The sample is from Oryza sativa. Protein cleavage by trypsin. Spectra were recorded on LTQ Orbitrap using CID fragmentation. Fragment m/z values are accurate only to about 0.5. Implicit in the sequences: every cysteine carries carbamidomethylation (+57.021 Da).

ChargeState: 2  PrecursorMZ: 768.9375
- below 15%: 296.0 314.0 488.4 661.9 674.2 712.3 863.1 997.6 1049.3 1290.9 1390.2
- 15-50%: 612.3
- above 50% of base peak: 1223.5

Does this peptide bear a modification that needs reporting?
Yes, the peptide carries acetylation on the N-terminus.

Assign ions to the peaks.
674.2 = y5, 997.6 = y8, 1223.5 = y10, 612.3 = y10++, 661.9 = y11++, 314.0 = b3, 1049.3 = b9, 296.0 = b3-H2O

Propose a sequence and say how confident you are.
(ac)-ATVPEPLIWEIVK
How sure: confident